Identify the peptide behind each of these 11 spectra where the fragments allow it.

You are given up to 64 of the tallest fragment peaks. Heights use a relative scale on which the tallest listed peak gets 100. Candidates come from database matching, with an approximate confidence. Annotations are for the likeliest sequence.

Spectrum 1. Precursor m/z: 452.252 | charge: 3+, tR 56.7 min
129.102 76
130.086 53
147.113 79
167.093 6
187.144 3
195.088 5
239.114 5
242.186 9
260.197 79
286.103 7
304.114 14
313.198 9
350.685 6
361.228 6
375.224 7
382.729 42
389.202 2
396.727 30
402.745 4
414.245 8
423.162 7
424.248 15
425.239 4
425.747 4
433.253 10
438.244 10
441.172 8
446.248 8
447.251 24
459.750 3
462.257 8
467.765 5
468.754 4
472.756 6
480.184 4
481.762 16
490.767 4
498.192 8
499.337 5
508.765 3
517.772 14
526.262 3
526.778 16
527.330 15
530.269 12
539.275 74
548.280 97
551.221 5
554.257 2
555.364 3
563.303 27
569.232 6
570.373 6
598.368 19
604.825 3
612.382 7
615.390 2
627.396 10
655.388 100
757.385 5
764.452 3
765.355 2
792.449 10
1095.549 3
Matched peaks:
- a1, 129.102
- y1-NH3, 130.086
- y1, 147.113
- int(GH-CO), 167.093
- int(GH), 195.088
- int(HT), 239.114
- y2-H2O, 242.186
- y2, 260.197
- int(TSD-H2O), 286.103
- int(TSD), 304.114
- b2, 313.198
- y6++, 350.685
- y3, 375.224
- b7++, 396.727
- b3, 414.245
- b8-H2O++, 438.244
- int(HTSD), 441.172
- precursor-H2O+++, 446.248
- b8++, 447.251
- y4, 462.257
- b9-H2O++, 481.762
- b9++, 490.767
- a4, 499.337
- b4, 527.330
- b10-H2O++, 539.275
- b10++, 548.280
- y5, 563.303
- a5, 570.373
- b5, 598.368
- b11++, 604.825
- a6, 627.396
- b6, 655.388
- y7, 757.385
- a7, 764.452
- b7, 792.449
- b10, 1095.549
Putative peptide: (carb)-IRTLAGHTSDLK
Assignment confidence: 0.70
Also possible: nothing close
Measured neutral mass: 1353.734 Da

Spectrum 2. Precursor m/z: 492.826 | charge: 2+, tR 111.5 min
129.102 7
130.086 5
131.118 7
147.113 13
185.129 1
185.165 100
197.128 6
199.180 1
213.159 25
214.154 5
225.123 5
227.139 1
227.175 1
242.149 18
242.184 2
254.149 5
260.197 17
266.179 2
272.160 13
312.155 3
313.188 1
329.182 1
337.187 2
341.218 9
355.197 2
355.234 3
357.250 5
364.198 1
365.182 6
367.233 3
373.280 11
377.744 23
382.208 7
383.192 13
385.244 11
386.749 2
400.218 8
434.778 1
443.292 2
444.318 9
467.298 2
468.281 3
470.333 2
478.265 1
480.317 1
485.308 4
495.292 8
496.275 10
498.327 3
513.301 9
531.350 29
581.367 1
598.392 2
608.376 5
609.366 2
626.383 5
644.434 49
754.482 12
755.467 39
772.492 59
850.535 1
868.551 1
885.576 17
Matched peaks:
- y1-H2O, 129.102
- y1-NH3, 130.086
- y1, 147.113
- int(AL), 185.129
- a2, 185.165
- int(LL-CO), 199.180
- b2, 213.159
- int(LQ-CO), 214.154
- int(LL), 227.175
- int(LQ), 242.149
- y2-H2O, 242.184
- int(LSA-H2O), 254.149
- y2, 260.197
- y5++, 266.179
- int(LSA), 272.160
- int(QLS), 329.182
- b3, 341.218
- int(LQL), 355.234
- y3, 373.280
- y7-H2O++, 377.744
- int(LSAL), 385.244
- y7++, 386.749
- int(QLSA), 400.218
- y8-NH3++, 434.778
- y8++, 443.292
- y4, 444.318
- y5, 531.350
- y6, 644.434
- y7-H2O, 754.482
- y7-NH3, 755.467
- y7, 772.492
- y8-NH3, 868.551
- y8, 885.576
Putative peptide: VLQLSALLK
Assignment confidence: 0.99
Also possible: nothing close
PTMs: none
Theoretical neutral mass: 983.6379 Da
Share of listed intensity explained: 81%
Bond coverage: 8 of 8
Measured neutral mass: 983.637 Da

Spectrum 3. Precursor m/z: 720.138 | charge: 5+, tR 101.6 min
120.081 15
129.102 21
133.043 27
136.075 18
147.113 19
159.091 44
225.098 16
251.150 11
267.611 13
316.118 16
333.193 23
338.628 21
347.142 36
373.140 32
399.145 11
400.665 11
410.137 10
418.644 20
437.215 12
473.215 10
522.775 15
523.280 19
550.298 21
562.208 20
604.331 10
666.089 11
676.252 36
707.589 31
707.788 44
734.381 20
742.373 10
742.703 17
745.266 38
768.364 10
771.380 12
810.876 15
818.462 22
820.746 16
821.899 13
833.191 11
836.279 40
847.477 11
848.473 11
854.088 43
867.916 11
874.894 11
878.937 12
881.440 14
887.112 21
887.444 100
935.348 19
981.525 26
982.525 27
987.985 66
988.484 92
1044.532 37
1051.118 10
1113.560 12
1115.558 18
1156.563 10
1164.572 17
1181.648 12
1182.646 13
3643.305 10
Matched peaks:
- Imm-F, 120.081
- y1-H2O, 129.102
- Imm-C(cam), 133.043
- Imm-Y, 136.075
- y1, 147.113
- Imm-W, 159.091
- y2, 333.193
- b5++, 338.628
- b3, 399.145
- b6++, 418.644
- int(NC(cam)VV), 473.215
- b4, 562.208
- b5, 676.252
- y19+++, 742.373
- y19+++ isotope, 742.703
- y20+++, 771.380
- y13++, 810.876
- b6, 836.279
- y22+++, 854.088
- y23+++, 887.112
- y23+++ isotope, 887.444
- b7, 935.348
- y17++, 987.985
- y17++ isotope, 988.484
- y18++, 1044.532
- y20++, 1156.563
Putative peptide: HTC(cam)YNC(cam)VVTFSHIGALLSHMRSNSC(cam)TNLWK selected as M+3
Assignment confidence: 0.85
Also possible: nothing close
PTMs: carbamidomethylation on C3, carbamidomethylation on C6 and carbamidomethylation on C25
Theoretical neutral mass: 3592.6585 Da
Share of listed intensity explained: 54%
Bond coverage: 13 of 29
Measured neutral mass: 3595.654 Da (M+3 peak)

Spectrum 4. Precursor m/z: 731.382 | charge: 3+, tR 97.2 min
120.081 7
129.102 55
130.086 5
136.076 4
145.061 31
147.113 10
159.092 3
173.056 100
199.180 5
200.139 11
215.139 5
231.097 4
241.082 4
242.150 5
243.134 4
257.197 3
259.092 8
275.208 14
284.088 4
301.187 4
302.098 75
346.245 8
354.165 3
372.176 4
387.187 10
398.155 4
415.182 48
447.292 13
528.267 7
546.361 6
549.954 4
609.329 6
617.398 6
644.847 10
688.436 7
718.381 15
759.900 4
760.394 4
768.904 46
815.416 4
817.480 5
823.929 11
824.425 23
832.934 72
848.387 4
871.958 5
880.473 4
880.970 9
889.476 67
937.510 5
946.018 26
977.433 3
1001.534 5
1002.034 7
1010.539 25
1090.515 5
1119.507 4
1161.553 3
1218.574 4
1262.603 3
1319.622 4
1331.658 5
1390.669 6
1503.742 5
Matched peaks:
- Imm-F, 120.081
- y1-H2O, 129.102
- y1-NH3, 130.086
- a1, 145.061
- y1, 147.113
- b1, 173.056
- int(AK), 200.139
- int(EL-CO), 215.139
- int(LQ), 242.150
- int(EL), 243.134
- y2-H2O, 257.197
- y2, 275.208
- b2-H2O, 284.088
- int(TAK), 301.187
- b2, 302.098
- y3, 346.245
- a3, 387.187
- b3, 415.182
- y4, 447.292
- b4, 528.267
- y5, 546.361
- y11++, 609.329
- y6, 617.398
- y12++, 644.847
- y7, 688.436
- y13++, 718.381
- y14-H2O++, 759.900
- y14-NH3++, 760.394
- y14++, 768.904
- y8, 817.480
- y15-H2O++, 823.929
- y15-NH3++, 824.425
- y15++, 832.934
- y16-H2O++, 880.473
- y16-NH3++, 880.970
- y16++, 889.476
- y17-NH3++, 937.510
- y17++, 946.018
- y18-H2O++, 1001.534
- y18-NH3++, 1002.034
- y18++, 1010.539
Putative peptide: (carb)-EELLQTFAREDEAAVTAKK
Assignment confidence: 0.90
Also possible: nothing close
PTMs: carbamylation on the N-terminus
Theoretical neutral mass: 2191.1121 Da
Share of listed intensity explained: 89%
Bond coverage: 16 of 18
Measured neutral mass: 2191.124 Da

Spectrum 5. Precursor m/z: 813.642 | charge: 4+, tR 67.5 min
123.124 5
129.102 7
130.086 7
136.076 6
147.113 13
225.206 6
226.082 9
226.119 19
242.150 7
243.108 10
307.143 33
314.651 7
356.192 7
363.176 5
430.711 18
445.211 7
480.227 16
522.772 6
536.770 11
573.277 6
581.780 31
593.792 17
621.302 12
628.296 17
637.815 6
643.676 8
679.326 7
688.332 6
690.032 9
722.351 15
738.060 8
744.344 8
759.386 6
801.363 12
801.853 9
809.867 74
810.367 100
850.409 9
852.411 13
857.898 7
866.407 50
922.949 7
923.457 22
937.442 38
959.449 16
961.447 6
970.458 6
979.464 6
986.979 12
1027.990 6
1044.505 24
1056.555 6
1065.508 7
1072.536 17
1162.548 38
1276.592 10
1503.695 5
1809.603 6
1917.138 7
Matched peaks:
- y1-H2O, 129.102
- y1-NH3, 130.086
- Imm-Y, 136.076
- y1, 147.113
- int(PQ), 226.119
- int(LQ), 242.150
- int(QN), 243.108
- y2, 307.143
- b5++, 314.651
- int(LQN), 356.192
- b6++, 363.176
- b8++, 480.227
- b9++, 536.770
- y10++, 581.780
- b10++, 593.792
- y5, 621.302
- b5, 628.296
- y6, 722.351
- b14++, 809.867
- b14++ isotope, 810.367
- y7, 850.409
- b15-NH3++, 857.898
- b15++, 866.407
- b16++, 922.949
- b16++ isotope, 923.457
- y8, 937.442
- b8, 959.449
- y17-H2O++, 979.464
- b17++, 986.979
- y9, 1065.508
- b9, 1072.536
- y10, 1162.548
- y11, 1276.592
- b13, 1503.695
Putative peptide: YGRHNPYAINSTEDLLQNPQSQTSNIC(cam)K selected as M+3
Assignment confidence: 0.95
Also possible: nothing close
PTMs: carbamidomethylation on C27
Theoretical neutral mass: 3247.5316 Da
Share of listed intensity explained: 76%
Bond coverage: 18 of 27
Measured neutral mass: 3250.539 Da (M+3 peak)

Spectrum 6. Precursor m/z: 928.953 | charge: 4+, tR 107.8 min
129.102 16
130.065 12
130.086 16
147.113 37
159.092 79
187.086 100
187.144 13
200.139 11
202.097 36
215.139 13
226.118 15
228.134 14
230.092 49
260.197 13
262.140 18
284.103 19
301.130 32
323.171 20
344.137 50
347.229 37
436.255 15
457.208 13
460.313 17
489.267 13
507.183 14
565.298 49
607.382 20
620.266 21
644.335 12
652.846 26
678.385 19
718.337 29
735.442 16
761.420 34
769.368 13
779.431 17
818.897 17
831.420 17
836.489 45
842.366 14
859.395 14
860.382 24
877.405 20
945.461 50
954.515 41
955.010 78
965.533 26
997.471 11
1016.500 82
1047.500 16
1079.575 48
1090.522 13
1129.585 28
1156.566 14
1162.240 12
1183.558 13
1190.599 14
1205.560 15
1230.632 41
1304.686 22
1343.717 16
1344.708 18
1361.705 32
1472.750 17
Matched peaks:
- y1-H2O, 129.102
- y1-NH3, 130.086
- y1, 147.113
- Imm-W, 159.092
- a1, 202.097
- b1, 230.092
- y2, 260.197
- b2, 344.137
- y3, 347.229
- y4, 460.313
- y5, 607.382
- y11-NH3++, 644.335
- y11++, 652.846
- y6, 735.442
- y7, 836.489
- y8, 965.533
- b17++, 997.471
- y9, 1079.575
- y10-NH3, 1190.599
- y11, 1304.686
- y12, 1361.705
- y13-NH3, 1472.750
Putative peptide: (carb)-WNLNNGVTLVARC(cam)EHDAVMQGPQNETQFLSIK
Assignment confidence: 0.35
Also possible: nothing close
Measured neutral mass: 3711.783 Da

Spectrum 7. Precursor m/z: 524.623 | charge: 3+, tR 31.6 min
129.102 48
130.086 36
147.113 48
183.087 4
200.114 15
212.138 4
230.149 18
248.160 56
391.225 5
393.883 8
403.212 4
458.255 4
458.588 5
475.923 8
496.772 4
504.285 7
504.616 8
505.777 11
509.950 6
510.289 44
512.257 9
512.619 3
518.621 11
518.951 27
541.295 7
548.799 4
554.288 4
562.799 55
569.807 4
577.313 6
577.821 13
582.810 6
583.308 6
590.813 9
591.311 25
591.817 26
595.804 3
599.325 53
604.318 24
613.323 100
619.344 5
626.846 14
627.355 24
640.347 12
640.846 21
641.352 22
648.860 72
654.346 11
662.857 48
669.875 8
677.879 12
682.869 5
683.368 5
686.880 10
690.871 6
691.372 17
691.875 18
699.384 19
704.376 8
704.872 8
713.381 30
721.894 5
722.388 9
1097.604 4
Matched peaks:
- y1-H2O, 129.102
- y1-NH3, 130.086
- y1, 147.113
- b1, 200.114
- y2-H2O, 230.149
- y2, 248.160
- b6++, 391.225
- y13+++, 458.255
- y13+++ isotope, 458.588
- b9-H2O++, 496.772
- b9++, 505.777
- b4, 512.257
- precursor-H2O+++, 518.621
- precursor-NH3+++, 518.951
- b10-NH3++, 554.288
- b10++, 562.799
- b11-H2O++, 604.318
- b11++, 613.323
- b12-NH3++, 654.346
- b12++, 662.857
- y13-H2O++, 677.879
- y13++, 686.880
- b13-H2O++, 704.376
- b13-NH3++, 704.872
- b13++, 713.381
Putative peptide: (carb)-RPNTIRAGTNTVTK
Assignment confidence: 0.85
Also possible: nothing close
PTMs: carbamylation on the N-terminus
Theoretical neutral mass: 1570.8540 Da
Share of listed intensity explained: 54%
Bond coverage: 8 of 13
Measured neutral mass: 1570.847 Da

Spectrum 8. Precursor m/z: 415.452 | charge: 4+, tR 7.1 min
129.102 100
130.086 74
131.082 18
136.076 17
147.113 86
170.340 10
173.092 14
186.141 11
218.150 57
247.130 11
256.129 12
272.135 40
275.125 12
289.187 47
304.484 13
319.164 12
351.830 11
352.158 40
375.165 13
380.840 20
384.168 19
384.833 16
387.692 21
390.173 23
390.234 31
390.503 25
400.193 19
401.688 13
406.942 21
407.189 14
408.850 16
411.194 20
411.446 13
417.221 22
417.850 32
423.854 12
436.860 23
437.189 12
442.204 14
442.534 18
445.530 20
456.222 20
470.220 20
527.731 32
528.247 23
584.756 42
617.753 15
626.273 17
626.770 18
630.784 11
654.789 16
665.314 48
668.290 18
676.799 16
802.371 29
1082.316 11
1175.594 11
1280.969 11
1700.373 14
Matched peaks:
- y1-H2O, 129.102
- y1-NH3, 130.086
- y1, 147.113
- int(TA), 173.092
- y2, 218.150
- int(HH-CO), 247.130
- b2, 272.135
- int(HH), 275.125
- y3, 289.187
- b8+++, 352.158
- b9+++, 390.173
- y4, 390.234
- b3, 400.193
- b6++, 401.688
- precursor-NH3++++, 411.194
- precursor-NH3++++ isotope, 411.446
- b10+++, 423.854
- b7++, 470.220
- b8++, 527.731
- b4, 528.247
- b9++, 584.756
- b10-H2O++, 626.273
- b10-NH3++, 626.770
- b5, 665.314
- b11-H2O++, 676.799
- b6, 802.371
Putative peptide: RDQQHHHN(deam)NTTAAK
Assignment confidence: 0.70
Also possible: RDQQHHHNN(deam)TTAAK (prob. 0.10)
Too few site-determining ions to place the modification firmly.
Measured neutral mass: 1657.779 Da

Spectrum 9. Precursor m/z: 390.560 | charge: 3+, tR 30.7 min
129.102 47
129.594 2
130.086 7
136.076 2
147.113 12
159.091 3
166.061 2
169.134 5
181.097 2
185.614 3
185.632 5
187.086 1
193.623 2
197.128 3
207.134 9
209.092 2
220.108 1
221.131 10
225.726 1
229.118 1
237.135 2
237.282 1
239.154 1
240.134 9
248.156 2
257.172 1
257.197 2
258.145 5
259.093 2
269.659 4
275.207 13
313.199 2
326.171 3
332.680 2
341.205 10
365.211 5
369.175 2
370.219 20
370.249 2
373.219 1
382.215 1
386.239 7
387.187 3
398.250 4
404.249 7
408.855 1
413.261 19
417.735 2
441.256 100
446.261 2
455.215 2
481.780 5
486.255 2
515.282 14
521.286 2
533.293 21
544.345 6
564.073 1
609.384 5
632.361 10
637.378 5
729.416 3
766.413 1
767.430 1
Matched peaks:
- a1, 129.102
- y2-NH3++, 129.594
- y1-NH3, 130.086
- y1, 147.113
- int(PV-CO), 169.134
- b3++, 185.614
- y3-H2O++, 193.623
- int(PV), 197.128
- b4++, 221.131
- int(VE), 229.118
- y2-H2O, 257.197
- y4-H2O++, 258.145
- int(EE), 259.093
- b5++, 269.659
- y2, 275.207
- b2, 313.199
- int(PVE), 326.171
- y6++, 365.211
- int(EEK-H2O), 369.175
- b3, 370.219
- y3-H2O, 386.239
- int(EEK), 387.187
- y3, 404.249
- a4, 413.261
- b4, 441.256
- int(PVEE), 455.215
- int(VEEK), 486.255
- y4-H2O, 515.282
- b5-NH3, 521.286
- y4, 533.293
- a6, 609.384
- y5, 632.361
- b6, 637.378
- y6, 729.416
- b7, 766.413
Putative peptide: (carb)-LRGAPVEEKK
Assignment confidence: 0.90
Also possible: nothing close
PTMs: carbamylation on the N-terminus
Theoretical neutral mass: 1168.6564 Da
Share of listed intensity explained: 81%
Bond coverage: 8 of 9
Measured neutral mass: 1168.658 Da

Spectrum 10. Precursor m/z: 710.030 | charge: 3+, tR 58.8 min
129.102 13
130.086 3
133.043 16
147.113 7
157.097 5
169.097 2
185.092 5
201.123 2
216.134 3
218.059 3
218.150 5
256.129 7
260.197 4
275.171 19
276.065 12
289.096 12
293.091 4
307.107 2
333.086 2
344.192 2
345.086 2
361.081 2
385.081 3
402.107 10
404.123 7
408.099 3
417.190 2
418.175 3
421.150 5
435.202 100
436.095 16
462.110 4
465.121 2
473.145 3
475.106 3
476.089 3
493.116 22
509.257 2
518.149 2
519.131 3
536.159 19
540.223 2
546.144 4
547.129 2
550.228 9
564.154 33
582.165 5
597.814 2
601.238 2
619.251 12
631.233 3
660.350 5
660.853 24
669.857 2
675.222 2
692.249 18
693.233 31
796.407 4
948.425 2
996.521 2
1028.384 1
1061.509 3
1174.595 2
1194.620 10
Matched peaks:
- y1-H2O, 129.102
- y1-NH3, 130.086
- y1, 147.113
- a2, 157.097
- b2, 185.092
- b3, 256.129
- y5, 509.257
- y12++, 597.814
- y8, 796.407
- y10, 996.521
- y12, 1194.620
Putative peptide: SPAMTVMSKPTTVSSISSSTK selected as M+1
Assignment confidence: 0.90
Also possible: nothing close
PTMs: none
Theoretical neutral mass: 2126.0599 Da
Share of listed intensity explained: 11%
Bond coverage: 7 of 20
Measured neutral mass: 2127.068 Da (M+1 peak)

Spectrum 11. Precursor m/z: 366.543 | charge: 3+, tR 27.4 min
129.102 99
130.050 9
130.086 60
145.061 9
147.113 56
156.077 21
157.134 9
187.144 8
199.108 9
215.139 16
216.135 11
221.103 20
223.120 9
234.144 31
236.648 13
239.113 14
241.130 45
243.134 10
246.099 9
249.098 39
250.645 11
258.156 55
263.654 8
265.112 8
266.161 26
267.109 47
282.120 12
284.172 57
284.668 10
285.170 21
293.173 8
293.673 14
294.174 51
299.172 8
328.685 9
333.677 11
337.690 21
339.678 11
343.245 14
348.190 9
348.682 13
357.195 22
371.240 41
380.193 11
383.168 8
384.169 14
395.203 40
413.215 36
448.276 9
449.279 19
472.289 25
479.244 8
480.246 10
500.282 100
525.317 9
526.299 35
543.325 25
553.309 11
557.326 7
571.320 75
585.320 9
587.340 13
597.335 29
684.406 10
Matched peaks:
- y1-H2O, 129.102
- y1-NH3, 130.086
- y1, 147.113
- int(LE-CO), 215.139
- int(EH-CO), 239.113
- b2-NH3, 241.130
- int(LE), 243.134
- int(EH-H2O), 249.098
- b4++, 250.645
- b2, 258.156
- y4++, 263.654
- y2-H2O, 266.161
- int(EH), 267.109
- y2, 284.172
- y5++, 299.172
- a3, 343.245
- b3, 371.240
- int(LEH), 380.193
- y3-H2O, 395.203
- y3, 413.215
- a4, 472.289
- b4, 500.282
- y4, 526.299
- a5, 543.325
- b5-H2O, 553.309
- b5, 571.320
- y5, 597.335
- b6, 684.406
Putative peptide: TRLEALEHK selected as M+1
Assignment confidence: 0.99
Also possible: nothing close
PTMs: none
Theoretical neutral mass: 1095.6037 Da
Share of listed intensity explained: 67%
Bond coverage: 7 of 8
Measured neutral mass: 1096.607 Da (M+1 peak)

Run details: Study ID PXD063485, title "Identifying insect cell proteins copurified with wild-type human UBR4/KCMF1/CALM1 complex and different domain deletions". The sample was sourced from Trichoplusia ni. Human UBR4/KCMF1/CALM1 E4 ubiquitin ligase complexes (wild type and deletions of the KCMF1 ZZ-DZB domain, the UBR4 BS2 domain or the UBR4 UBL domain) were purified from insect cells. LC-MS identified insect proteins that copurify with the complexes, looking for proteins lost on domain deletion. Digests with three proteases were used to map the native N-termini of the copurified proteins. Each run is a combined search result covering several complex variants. Recorded for this sample: strain: High Five cells; material: purified recombinant human UBR4/KCMF1/CALM1 complex with copurified insect proteins; extract: HisTrap affinity and size-exclusion purification. Proteins were cut into peptides with trypsin. Instrument = Orbitrap Exploris 480; fragmentation = HCD.